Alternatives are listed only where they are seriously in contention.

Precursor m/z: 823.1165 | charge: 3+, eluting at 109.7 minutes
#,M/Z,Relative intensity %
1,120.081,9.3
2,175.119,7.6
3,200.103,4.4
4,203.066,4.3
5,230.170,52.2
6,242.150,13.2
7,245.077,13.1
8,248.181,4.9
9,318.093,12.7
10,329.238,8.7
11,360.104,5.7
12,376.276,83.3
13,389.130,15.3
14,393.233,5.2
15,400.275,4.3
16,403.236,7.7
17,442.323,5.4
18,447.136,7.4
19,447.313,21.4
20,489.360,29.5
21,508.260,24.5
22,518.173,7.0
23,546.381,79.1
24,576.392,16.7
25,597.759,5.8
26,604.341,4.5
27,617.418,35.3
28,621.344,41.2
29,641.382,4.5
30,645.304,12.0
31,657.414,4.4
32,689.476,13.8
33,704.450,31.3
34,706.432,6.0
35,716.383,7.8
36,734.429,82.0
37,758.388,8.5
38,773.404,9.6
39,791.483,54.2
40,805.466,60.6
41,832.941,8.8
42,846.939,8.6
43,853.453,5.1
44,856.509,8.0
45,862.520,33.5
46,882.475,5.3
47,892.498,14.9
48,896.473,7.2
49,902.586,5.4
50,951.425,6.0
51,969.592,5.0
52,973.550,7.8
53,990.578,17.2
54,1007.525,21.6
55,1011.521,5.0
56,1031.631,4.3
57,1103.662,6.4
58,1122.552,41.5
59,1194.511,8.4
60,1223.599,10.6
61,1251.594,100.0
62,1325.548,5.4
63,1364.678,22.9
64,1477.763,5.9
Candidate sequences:
#1 (tmt)-YDLIASDDEILQASSAGLK(tmt) (0.99)
Modified residues: a TMT 6/10/11-plex tag on the N-terminus and a TMT 6/10/11-plex tag on K19
Chemical formula: C103[13C]8H181N23[15N]2O37
Calculated mass: 2466.3259 Da
Precursor mass error: +0.7 ppm
Cleavages seen: 18 of 18
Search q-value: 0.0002
Explained peaks:
b9: 1251.594
y1: 376.276
b4: 734.429
y3: 546.381
b5: 805.466
y6: 791.483
tag ion: 230.170
b8: 1122.552
b3: 621.344
y4: 617.418
y7: 862.520
y5: 704.450
y2: 489.360
b2: 508.260
b10: 1364.678
b7: 1007.525
y8: 990.578
internal ASDD: 389.130
b6: 892.498
internal LQ: 242.150
internal DE: 245.077
internal SDD: 318.093
a9: 1223.599
y8-NH3: 973.550
internal SDDE: 447.136
y9: 1103.662
a4: 706.432
b11: 1477.763
internal DDE: 360.104
b1: 393.233
internal QA: 200.103
internal SD: 203.066

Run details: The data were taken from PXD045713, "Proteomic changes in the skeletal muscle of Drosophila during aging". Sample origin: Drosophila melanogaster. The sample: run type: fraction series; strain: w1118; material: thorax (skeletal muscle), male; mixed conditions: age 1 week and 8 weeks; fraction: 15. The digesting enzyme was trypsin. Spectra were acquired by HCD fragmentation; the instrument was Orbitrap Fusion.